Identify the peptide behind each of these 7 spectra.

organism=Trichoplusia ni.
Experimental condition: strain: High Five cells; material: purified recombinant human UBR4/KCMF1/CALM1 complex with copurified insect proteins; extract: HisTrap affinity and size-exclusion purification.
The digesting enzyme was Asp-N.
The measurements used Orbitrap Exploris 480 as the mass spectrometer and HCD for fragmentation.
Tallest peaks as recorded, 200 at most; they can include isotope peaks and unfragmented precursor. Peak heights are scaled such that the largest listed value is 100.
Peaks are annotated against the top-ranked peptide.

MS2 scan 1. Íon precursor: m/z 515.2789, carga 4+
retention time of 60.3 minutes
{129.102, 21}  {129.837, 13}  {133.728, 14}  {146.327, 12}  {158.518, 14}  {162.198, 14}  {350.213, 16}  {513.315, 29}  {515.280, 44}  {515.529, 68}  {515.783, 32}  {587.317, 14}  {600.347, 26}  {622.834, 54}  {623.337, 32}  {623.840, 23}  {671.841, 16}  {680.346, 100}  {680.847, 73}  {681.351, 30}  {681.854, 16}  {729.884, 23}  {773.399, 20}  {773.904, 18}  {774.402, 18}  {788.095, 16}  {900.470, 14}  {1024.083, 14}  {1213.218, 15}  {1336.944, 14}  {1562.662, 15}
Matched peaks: 680.346: y12(2+), 680.847: y12(2+) iso1, 515.529: precursor(4+) iso1, 622.834: y11(2+), 515.280: precursor(4+), 623.337: y11(2+) iso1, 515.783: precursor(4+) iso2, 681.351: y12(2+) iso2, 513.315: b4, 600.347: b5, 729.884: y13(2+), 623.840: y11(2+) iso2, 773.399: y14(2+), 774.402: y14(2+) iso2, 773.904: y14(2+) iso1, 350.213: b6(2+), 671.841: y12-17(2+), 681.854: y12(2+) iso3, 587.317: y10(2+)
First choice: DRLKSVDAERESALERLA (0.90)
PTMs: none; Explained intensity: 79%; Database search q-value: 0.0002; Source protein: Uncharacterized protein LOC113503151 (LOC113503151, A0A7E5WKX5); Protein's organism: Trichoplusia ni; Neutral mass: 2057.086 Da

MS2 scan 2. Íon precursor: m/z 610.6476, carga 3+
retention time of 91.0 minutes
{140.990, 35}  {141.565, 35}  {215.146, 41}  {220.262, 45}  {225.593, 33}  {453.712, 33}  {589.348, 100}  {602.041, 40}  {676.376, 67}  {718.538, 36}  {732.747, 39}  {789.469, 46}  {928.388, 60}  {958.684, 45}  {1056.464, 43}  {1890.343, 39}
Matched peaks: 589.348: y5, 676.376: y6, 928.388: b8, 789.469: y7
First choice: DANYHVNNLLSPVRFA (0.90)
PTMs: none; Explained intensity: 37%; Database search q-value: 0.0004; Source protein: Fatty acid synthase (LOC113498344, A0A7E5W0P0); Protein's organism: Trichoplusia ni; Neutral mass: 1828.921 Da

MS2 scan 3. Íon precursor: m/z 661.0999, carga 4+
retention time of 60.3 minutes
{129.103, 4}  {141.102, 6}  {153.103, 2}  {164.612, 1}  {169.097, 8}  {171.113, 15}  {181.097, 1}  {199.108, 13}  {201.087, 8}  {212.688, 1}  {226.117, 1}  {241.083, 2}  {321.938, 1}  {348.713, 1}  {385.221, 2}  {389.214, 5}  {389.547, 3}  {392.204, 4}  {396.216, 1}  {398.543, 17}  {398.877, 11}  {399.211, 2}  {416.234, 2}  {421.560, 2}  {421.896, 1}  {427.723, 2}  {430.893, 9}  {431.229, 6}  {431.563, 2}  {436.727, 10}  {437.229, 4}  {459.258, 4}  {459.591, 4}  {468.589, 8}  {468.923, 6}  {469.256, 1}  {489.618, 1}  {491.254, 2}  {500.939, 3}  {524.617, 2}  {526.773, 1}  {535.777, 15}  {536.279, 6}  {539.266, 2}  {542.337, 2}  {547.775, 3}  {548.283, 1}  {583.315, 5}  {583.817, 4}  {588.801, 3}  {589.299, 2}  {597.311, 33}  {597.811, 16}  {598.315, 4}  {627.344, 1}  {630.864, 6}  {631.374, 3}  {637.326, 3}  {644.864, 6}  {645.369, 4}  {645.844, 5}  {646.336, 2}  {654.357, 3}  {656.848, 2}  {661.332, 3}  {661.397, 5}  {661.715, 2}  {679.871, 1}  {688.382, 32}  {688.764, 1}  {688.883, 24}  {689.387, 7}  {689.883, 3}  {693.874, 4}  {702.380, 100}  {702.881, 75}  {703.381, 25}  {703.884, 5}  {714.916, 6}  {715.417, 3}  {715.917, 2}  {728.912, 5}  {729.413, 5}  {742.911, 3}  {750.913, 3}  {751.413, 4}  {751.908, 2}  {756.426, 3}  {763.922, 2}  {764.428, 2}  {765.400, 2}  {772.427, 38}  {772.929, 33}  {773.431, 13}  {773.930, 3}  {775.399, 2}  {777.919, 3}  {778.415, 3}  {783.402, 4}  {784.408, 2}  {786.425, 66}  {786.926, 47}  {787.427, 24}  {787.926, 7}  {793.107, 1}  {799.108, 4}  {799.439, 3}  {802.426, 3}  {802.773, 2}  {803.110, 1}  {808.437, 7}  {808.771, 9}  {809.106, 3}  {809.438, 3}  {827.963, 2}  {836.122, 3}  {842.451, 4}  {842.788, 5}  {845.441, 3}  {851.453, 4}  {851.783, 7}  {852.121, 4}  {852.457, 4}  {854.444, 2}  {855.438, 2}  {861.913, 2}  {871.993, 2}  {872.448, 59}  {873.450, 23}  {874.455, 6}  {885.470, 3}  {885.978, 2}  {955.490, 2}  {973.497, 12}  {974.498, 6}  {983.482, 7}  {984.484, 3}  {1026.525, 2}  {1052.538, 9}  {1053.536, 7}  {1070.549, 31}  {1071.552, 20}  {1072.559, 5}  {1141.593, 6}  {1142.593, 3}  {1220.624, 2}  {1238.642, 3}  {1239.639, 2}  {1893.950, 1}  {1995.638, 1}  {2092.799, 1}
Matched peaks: 702.380: b12(2+), 702.881: b12(2+) iso1, 786.425: b14(2+), 872.448: y8, 786.926: b14(2+) iso1, 597.311: b10(2+), 1070.549: y10, 703.381: b12(2+) iso2, 787.427: b14(2+) iso2, 873.450: y8 iso1, 1071.552: y10 iso1, 398.543: b10(3+), 597.811: b10(2+) iso1, 171.113: int(GL), 535.777: y10(2+), 199.108: int(PT), 973.497: y9, 398.877: b10(3+) iso1, 436.727: y8(2+), 430.893: b11(3+), 1052.538: y10-18, 808.771: b22(3+) iso1, 201.087: y2-18, 468.589: b12(3+), 169.097: int(PA), 1053.536: y10-18 iso1, 787.926: b14(2+) iso3, 808.437: b22(3+), 851.783: b23(3+) iso1, 874.455: y8 iso2, 536.279: y10(2+) iso1, 141.102: int(PA-28), 974.498: y9 iso1, 1141.593: y11, 468.923: b12(3+) iso1, 431.229: b11(3+) iso1, 703.884: b12(2+) iso3, 1072.559: y10 iso2, 645.844: b11(2+), 693.874: b12-17(2+), 852.121: b23(3+) iso2, 598.315: b10(2+) iso2, 751.413: b13(2+) iso1, 851.453: b23(3+), 437.229: y8(2+) iso1, 852.457: b23(3+) iso3, 1142.593: y11 iso1, 588.801: b10-17(2+), 777.919: b14-17(2+), 654.357: int(PTRGLE), 500.939: b13(3+), 750.913: b13(2+), 1238.642: y12, 547.775: b9(2+), 809.106: b22(3+) iso2, 809.438: b22(3+) iso3, 637.326: b11-17(2+), 778.415: b14-17(2+) iso1, 885.470: b16(2+), 399.211: b10(3+) iso2, 1239.639: y12 iso1, 854.444: y8-18, 539.266: b9-17(2+), 775.399: y7, 427.723: y8-18(2+), 589.299: b10-17(2+) iso1, 1220.624: y12-18, 431.563: b11(3+) iso2, 955.490: y9-18, 524.617: b14(3+), 885.978: b16(2+) iso1, 656.848: precursor-17(4+), 751.908: b13(2+) iso2, 385.221: b3, 526.773: y10-18(2+), 469.256: b12(3+) iso2, 181.097: int(PT-18)
First choice: DLRSQHSRNVPLPAPTPTRGLEEA (0.99)
PTMs: none; Explained intensity: 72%; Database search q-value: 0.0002; Source protein: DNA replication licensing factor MCM4 (LOC113503128, A0A7E5WIZ7); Protein's organism: Trichoplusia ni; Neutral mass: 2640.370 Da

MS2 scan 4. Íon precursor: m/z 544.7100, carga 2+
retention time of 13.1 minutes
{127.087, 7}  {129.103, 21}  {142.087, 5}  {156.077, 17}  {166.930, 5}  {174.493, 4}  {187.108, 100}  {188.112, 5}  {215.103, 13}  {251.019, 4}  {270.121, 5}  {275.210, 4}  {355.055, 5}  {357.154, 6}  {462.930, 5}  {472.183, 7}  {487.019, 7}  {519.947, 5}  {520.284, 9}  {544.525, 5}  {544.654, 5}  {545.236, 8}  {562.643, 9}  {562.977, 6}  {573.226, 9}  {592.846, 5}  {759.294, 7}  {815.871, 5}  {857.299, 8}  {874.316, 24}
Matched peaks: 187.108: a2, 874.316: y8, 156.077: y1, 215.103: b2, 573.226: y5, 857.299: y8-17, 759.294: y7, 472.183: y4, 357.154: y3, 270.121: y2, 188.112: a2 iso1
First choice: DVDGETDSNH (0.99)
PTMs: none; Explained intensity: 62%; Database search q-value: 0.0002; Source protein: Ankyrin repeat domain-containing protein 17 isoform X1 (LOC113496677, A0A7E5VUF2); Protein's organism: Trichoplusia ni; Neutral mass: 1087.405 Da

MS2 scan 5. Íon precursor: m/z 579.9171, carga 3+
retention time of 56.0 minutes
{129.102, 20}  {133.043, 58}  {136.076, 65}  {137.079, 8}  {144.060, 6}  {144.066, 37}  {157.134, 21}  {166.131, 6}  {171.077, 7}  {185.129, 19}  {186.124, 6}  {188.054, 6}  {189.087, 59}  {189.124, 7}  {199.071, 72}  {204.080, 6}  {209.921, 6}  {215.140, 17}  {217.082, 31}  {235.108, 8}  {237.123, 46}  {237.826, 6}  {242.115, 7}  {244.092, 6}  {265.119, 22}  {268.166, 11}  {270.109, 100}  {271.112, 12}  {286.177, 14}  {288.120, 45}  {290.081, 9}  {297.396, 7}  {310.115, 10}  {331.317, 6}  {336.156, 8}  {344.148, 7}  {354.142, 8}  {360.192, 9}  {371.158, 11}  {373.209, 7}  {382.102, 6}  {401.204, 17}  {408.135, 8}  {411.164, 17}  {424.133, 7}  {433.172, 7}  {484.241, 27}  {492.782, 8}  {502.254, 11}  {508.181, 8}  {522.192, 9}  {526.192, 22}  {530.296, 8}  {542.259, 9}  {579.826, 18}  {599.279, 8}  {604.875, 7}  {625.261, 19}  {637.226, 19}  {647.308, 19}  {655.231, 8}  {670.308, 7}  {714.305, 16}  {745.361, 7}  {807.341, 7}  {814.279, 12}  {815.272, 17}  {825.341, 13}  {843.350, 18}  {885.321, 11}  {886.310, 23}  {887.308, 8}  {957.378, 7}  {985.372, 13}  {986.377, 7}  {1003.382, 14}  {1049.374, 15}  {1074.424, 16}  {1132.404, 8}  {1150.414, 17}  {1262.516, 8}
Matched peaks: 270.109: b3-18, 199.071: b2-18, 136.076: Y immonium, 189.087: a2, 133.043: C(cam) immonium, 288.120: b3, 217.082: b2, 484.241: b5-18, 647.308: b6-18, 411.164: int(GHTD), 401.204: b4, 286.177: int(TAL), 825.341: y8-17, 985.372: y9-17, 271.112: b3-18 iso1, 502.254: b5, 268.166: int(TAL-18), 542.259: y5, 599.279: y6, 137.079: Y immonium iso1, 354.142: int(HTD), 336.156: int(TYA), 189.124: y2, 986.377: y9-17 iso1, 373.209: a4
First choice: DTALTYAC(+57.02)ENGHTDVA (0.90)
PTMs: carbamidomethylation on C8; Explained intensity: 49%; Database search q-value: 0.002; Source protein: Ankyrin repeat domain-containing protein 17 isoform X1 (LOC113496677, A0A7E5VUF2); Protein's organism: Trichoplusia ni; Neutral mass: 1736.729 Da

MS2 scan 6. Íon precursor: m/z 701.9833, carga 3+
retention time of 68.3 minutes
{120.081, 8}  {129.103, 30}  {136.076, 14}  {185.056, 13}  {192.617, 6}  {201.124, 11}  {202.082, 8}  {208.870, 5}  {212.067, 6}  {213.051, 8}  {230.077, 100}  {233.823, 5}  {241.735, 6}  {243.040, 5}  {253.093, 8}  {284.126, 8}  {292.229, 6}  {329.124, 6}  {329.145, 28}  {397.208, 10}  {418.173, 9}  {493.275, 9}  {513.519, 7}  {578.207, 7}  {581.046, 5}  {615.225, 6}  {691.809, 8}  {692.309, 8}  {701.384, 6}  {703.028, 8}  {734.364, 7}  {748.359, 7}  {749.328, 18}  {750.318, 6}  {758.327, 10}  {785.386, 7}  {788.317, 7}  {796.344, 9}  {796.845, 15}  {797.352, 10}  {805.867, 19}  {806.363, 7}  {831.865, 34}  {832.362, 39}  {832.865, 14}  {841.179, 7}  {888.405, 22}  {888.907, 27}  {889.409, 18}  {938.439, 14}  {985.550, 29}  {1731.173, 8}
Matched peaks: 230.077: b2, 832.362: y13(2+) iso1, 831.865: y13(2+), 329.145: b3, 888.907: y14(2+) iso1, 888.405: y14(2+), 889.409: y14(2+) iso2, 796.845: y12(2+) iso1, 832.865: y13(2+) iso2, 136.076: Y immonium, 797.352: y12(2+) iso2, 418.173: y3, 796.344: y12(2+), 120.081: F immonium, 202.082: a2, 253.093: int(HD), 213.051: b2-17, 578.207: y4, 212.067: b2-18
First choice: DNVIAGFRYKC(+57.02)TTC(+57.02)HDF (0.90)
PTMs: carbamidomethylation on C11 and carbamidomethylation on C14; Explained intensity: 55%; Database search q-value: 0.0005; Source protein: Sequestosome-1-like isoform X1 (LOC113496361, A0A7E5VT66); Protein's organism: Trichoplusia ni; Neutral mass: 2102.928 Da

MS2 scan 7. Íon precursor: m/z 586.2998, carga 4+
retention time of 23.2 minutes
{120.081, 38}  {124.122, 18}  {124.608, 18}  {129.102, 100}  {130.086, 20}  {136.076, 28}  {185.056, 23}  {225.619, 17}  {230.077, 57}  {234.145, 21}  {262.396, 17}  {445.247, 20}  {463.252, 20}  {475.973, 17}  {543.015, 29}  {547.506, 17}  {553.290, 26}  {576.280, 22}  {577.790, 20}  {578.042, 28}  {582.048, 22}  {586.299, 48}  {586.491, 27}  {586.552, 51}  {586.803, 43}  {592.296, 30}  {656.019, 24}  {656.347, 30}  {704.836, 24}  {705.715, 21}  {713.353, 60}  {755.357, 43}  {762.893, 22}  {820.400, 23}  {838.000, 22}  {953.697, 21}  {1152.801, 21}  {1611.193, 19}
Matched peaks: 129.102: y1-18, 713.353: y12(2+), 230.077: b2, 586.552: precursor(4+) iso1, 586.299: precursor(4+), 755.357: y6, 586.803: precursor(4+) iso2, 120.081: F immonium, 592.296: y5, 136.076: Y immonium, 704.836: y12-17(2+), 656.019: y17(3+), 582.048: precursor-17(4+), 762.893: y13(2+), 576.280: b5, 234.145: y2, 130.086: y1-17, 463.252: y4
First choice: DNFKAKNVDAKNKNYETQSK (0.90)
PTMs: none; Explained intensity: 61%; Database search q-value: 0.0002; Source protein: Uncharacterized protein LOC113495061 isoform X1 (LOC113495061, A0A7E5VME9); Protein's organism: Trichoplusia ni; Neutral mass: 2341.170 Da